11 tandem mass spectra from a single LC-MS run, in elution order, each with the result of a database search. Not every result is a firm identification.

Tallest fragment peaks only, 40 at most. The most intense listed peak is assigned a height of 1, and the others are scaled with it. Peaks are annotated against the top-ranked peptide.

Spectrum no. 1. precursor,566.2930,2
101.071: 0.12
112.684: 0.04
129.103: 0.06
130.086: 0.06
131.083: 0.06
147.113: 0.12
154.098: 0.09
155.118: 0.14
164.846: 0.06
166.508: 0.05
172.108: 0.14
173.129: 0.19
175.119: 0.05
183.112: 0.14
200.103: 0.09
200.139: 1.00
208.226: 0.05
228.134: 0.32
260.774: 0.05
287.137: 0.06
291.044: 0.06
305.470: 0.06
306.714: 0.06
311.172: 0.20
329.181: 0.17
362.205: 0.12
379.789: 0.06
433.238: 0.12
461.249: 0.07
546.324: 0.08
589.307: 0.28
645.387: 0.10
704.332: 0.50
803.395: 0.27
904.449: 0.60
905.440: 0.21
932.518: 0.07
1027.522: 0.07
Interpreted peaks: y(1)+ 175.12, y(4)+ 461.25, y(5)+ 589.31, y(6)+ 704.33, y(7)+ 803.40, y(8)+ 904.45, b(2)+ 228.13, b(3)+ 329.18, b(3)-H2O+ 311.17, a(2)+ 200.14, int(QA-CO) 172.11, int(QA) 200.10, int(AQS) 287.14, Imm-Q 101.07
Proposed sequence: NITVN[+0.9840]QAQSR, probability 0.98

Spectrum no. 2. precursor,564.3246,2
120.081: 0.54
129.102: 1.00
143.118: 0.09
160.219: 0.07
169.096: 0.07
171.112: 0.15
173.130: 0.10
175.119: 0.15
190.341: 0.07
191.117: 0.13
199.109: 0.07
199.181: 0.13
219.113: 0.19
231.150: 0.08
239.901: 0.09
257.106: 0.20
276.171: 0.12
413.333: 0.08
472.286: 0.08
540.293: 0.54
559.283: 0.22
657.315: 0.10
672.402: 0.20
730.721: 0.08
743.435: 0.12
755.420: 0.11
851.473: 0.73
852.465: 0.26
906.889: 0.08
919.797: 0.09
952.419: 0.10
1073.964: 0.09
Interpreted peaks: y(1)+ 175.12, y(5)+ 540.29, y(8)+ 851.47, b(2)+ 276.17, Imm-F 120.08
Proposed sequence: KFPTIPGNPR selected as M+1, probability 0.65

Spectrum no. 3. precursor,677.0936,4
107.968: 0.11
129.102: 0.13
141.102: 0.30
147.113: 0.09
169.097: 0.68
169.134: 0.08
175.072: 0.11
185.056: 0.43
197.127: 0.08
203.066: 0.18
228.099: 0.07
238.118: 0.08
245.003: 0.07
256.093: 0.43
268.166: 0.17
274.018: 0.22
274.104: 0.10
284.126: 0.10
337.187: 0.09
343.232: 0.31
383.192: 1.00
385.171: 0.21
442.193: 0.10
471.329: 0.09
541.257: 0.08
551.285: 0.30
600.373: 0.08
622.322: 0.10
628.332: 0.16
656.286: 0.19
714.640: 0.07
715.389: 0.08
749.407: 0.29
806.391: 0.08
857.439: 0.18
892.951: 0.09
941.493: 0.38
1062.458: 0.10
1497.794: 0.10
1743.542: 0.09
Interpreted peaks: y(1)+ 147.11, y(3)+ 343.23, y(4)+ 471.33, y(5)+ 600.37, y(6)+ 715.39, y(13)+ 1497.79, y(13)++ 749.41, y(15)++ 857.44, y(16)++ 892.95, y(17)++ 941.49, b(2)+ 203.07, b(3)+ 274.10, b(5)+ 442.19, b(6)+ 541.26, b(7)+ 656.29, y(1)-H2O+ 129.10, b(2)-H2O+ 185.06, b(3)-H2O+ 256.09, a(2)+ 175.07, int(AP-CO) 141.10, int(AP) 169.10, int(PV-CO) 169.13, int(PV) 197.13, int(PAV) 268.17, int(PAPA) 337.19, int(PAVD) 383.19, int(PASE) 385.17
Proposed sequence: DSAPAVDPAPASEPVEETKVDEKPVK, probability 0.99

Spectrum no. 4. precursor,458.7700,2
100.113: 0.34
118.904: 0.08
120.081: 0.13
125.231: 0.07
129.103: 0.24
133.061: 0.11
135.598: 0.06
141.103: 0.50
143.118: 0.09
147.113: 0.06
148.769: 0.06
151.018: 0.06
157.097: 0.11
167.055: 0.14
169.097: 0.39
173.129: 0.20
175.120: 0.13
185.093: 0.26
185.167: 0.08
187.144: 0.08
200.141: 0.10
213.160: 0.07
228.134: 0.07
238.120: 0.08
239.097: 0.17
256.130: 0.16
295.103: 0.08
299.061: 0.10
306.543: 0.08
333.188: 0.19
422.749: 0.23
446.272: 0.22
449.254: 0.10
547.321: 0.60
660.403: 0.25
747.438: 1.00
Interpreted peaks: y(1)+ 175.12, y(3)+ 333.19, y(4)+ 446.27, y(5)+ 547.32, y(6)+ 660.40, y(7)+ 747.44, y(8)++ 422.75, b(2)+ 169.10, b(3)+ 256.13, b(3)-H2O+ 238.12, a(2)+ 141.10, a(3)+ 228.13, int(PS-CO) 157.10, int(PS) 185.09
Proposed sequence: APSLTLTGR selected as M+1, probability 0.99

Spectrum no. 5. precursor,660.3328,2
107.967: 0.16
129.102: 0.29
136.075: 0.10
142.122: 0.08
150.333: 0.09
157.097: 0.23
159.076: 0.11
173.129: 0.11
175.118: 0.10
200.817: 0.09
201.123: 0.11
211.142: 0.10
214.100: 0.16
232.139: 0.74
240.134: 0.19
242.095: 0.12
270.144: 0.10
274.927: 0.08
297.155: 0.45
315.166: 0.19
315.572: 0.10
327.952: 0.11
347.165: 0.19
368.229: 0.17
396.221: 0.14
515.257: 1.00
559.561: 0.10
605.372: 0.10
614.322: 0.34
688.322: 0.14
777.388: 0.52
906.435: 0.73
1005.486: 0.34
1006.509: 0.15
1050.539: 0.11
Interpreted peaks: y(1)+ 175.12, y(2)+ 232.14, y(3)+ 347.17, y(5)+ 515.26, y(6)+ 614.32, y(7)+ 777.39, y(8)+ 906.44, y(9)+ 1005.49, b(2)+ 157.10, b(4)+ 315.17, b(4)-H2O+ 297.16, b(5)-H2O+ 396.22, b(7)-H2O+ 688.32, a(2)+ 129.10, int(GT) 159.08, int(TV-CO) 173.13, int(TV) 201.12, Imm-Y 136.08
Proposed sequence: GVGTVEYVPAN[+0.9840]GR, probability 0.99

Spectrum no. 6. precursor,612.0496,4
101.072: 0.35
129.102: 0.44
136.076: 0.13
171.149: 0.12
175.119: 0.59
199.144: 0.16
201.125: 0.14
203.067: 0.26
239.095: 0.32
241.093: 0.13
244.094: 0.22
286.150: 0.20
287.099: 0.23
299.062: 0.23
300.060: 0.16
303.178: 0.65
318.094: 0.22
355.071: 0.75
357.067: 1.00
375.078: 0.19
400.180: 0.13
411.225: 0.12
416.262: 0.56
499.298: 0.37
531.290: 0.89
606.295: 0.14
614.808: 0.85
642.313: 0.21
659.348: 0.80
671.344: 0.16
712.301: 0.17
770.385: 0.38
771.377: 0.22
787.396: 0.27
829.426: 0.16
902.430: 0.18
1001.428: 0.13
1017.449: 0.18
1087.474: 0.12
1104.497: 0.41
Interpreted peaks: y(1)+ 175.12, y(2)+ 303.18, y(3)+ 416.26, y(4)+ 531.29, y(5)+ 659.35, y(6)+ 787.40, y(7)+ 902.43, y(8)+ 1017.45, y(9)+ 1104.50, b(4)+ 499.30, b(7)+ 829.43, b(11)++ 614.81, b(12)++ 671.34, y(2)-NH3+ 286.15, y(5)-NH3+ 642.31, y(6)-NH3+ 770.39, y(9)-NH3+ 1087.47, b(11)-NH3++ 606.30, int(IS) 201.13, int(SD) 203.07, int(DQ) 244.09, int(GND) 287.10, int(SDD) 318.09, int(LGND) 400.18, Imm-Q 101.07
Proposed sequence: KVDRW[+15.9949]AGLGNDISDDQQDIQR, probability 0.65

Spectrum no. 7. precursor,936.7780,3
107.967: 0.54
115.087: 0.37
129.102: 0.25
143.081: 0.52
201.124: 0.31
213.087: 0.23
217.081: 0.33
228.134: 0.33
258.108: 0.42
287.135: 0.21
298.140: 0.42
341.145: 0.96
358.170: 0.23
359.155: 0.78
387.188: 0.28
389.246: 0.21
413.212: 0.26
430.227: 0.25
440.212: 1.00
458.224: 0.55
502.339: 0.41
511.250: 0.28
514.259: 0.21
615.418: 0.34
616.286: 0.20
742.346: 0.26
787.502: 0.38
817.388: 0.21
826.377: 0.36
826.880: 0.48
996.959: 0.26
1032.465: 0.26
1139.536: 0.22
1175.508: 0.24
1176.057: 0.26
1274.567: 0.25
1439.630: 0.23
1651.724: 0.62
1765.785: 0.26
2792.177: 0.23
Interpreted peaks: y(3)+ 389.25, y(4)+ 502.34, y(5)+ 615.42, y(7)+ 787.50, y(14)++ 826.38, y(15)+ 1765.79, y(17)++ 996.96, b(2)+ 143.08, b(3)+ 258.11, b(4)+ 359.16, b(5)+ 458.22, b(7)+ 616.29, y(1)-H2O+ 129.10, y(14)-H2O++ 817.39, b(4)-H2O+ 341.15, b(5)-H2O+ 440.21, b(6)-H2O+ 511.25, b(12)-NH3+ 1139.54, a(2)+ 115.09, a(5)+ 430.23, int(TV) 201.12, int(PD) 213.09, int(DT) 217.08, int(NL) 228.13, int(ASQ) 287.14, int(ASQA) 358.17, int(ADTV) 387.19, int(ANLN) 413.21, y(14)++ isotope 826.88
Proposed sequence: AADTVASQANLNPDFDC[+57.0215]DDATLLNKK selected as M+1, probability 0.85

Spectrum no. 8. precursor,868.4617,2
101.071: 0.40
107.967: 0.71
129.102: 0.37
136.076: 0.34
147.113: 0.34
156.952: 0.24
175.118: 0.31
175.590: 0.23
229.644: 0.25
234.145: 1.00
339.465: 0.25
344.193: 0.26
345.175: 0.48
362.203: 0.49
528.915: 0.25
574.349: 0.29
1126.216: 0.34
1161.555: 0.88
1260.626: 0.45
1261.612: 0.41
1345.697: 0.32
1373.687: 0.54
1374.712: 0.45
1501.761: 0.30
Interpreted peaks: y(1)+ 147.11, y(2)+ 234.15, y(3)+ 362.20, y(5)+ 574.35, b(10)+ 1161.56, b(11)+ 1260.63, b(12)+ 1373.69, b(13)+ 1501.76, y(1)-H2O+ 129.10, y(3)-H2O+ 344.19, y(3)-NH3+ 345.18, Imm-Q 101.07
Proposed sequence: LEQAFRPFGDVIQSK selected as M+1, probability 0.90

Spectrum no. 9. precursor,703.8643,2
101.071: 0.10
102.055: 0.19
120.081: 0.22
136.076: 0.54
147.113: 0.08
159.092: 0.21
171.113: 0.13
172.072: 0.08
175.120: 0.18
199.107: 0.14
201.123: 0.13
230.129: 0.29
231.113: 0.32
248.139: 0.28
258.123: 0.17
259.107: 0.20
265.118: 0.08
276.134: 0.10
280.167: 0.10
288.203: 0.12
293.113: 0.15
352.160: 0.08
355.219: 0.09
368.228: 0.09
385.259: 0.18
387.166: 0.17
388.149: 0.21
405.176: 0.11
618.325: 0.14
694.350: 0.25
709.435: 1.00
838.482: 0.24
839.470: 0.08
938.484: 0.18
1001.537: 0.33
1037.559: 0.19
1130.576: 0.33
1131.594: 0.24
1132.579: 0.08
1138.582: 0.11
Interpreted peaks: y(1)+ 175.12, y(2)+ 288.20, y(3)+ 385.26, y(6)+ 709.44, y(6)++ 355.22, y(7)+ 838.48, y(8)+ 1001.54, y(9)+ 1130.58, b(2)+ 276.13, b(3)+ 405.18, y(3)-NH3+ 368.23, b(2)-H2O+ 258.12, b(2)-NH3+ 259.11, b(3)-H2O+ 387.17, b(3)-NH3+ 388.15, a(1)+ 101.07, a(2)+ 248.14, precursor-H2O++ 694.35, int(EY-CO) 265.12, int(EY) 293.11, Imm-E 102.06, Imm-F 120.08, Imm-Y 136.08
Proposed sequence: QFEYEPNLPIR selected as M+1, probability 0.99

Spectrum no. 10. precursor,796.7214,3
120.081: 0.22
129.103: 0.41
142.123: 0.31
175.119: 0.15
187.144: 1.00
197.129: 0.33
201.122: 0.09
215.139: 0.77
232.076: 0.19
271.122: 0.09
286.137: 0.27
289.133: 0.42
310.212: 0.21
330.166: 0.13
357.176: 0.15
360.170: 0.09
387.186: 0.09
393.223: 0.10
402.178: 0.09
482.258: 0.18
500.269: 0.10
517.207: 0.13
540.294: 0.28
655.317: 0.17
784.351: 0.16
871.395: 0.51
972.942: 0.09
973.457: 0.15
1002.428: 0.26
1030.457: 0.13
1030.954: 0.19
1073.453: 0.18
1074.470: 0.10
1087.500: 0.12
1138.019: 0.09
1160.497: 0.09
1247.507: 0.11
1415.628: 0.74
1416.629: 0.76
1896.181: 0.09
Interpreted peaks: y(1)+ 175.12, y(3)+ 393.22, y(4)+ 540.29, y(5)+ 655.32, y(6)+ 784.35, y(7)+ 871.40, y(8)+ 1002.43, y(9)+ 1073.45, y(10)+ 1160.50, y(11)+ 1247.51, y(13)+ 1415.63, y(18)++ 972.94, y(19)++ 1030.46, b(2)+ 215.14, b(5)+ 500.27, b(2)-H2O+ 197.13, b(3)-H2O+ 310.21, b(5)-H2O+ 482.26, a(2)+ 187.14, int(AC[+57.0215]) 232.08, int(IN[+0.9840]G) 286.14, int(C[+57.0215]K) 289.13, int(TIN[+0.9840]) 330.17, int(N[+0.9840]GLA) 357.18, int(AC[+57.0215]K) 360.17, int(TIN[+0.9840]G) 387.19, int(GLAC[+57.0215]) 402.18, Imm-F 120.08, y(19)++ isotope 1030.95, y(13)+ isotope 1416.63
Proposed sequence: ITIN[+0.9840]GLAC[+57.0215]KPASSAMSEDFAFR selected as M+1, probability 0.90

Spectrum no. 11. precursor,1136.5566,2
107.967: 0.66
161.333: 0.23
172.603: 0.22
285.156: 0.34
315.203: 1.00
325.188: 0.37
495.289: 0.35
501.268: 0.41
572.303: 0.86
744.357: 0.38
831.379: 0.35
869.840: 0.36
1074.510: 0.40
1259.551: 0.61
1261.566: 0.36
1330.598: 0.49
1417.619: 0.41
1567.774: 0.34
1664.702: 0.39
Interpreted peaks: y(3)+ 315.20, y(5)+ 501.27, y(6)+ 572.30, y(8)+ 744.36, y(9)+ 831.38, y(13)+ 1259.55, y(14)+ 1330.60, y(15)+ 1417.62, b(16)-H2O+ 1567.77
Proposed sequence: LGIN[+0.9840]PIVM[+15.9949]SAGELESGN[+0.9840]AGEPAK, probability 0.40 or LGINPIVM[+15.9949]SAGELESGN[+0.9840]AGEPAK selected as M+1, probability 0.35
Deamidation and a 13C precursor both add about 1 Da.

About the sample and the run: The study covers Physcomitrium patens and Arabidopsis thaliana. Protease for the digest: trypsin. Tandem mass spectra were obtained on Q Exactive.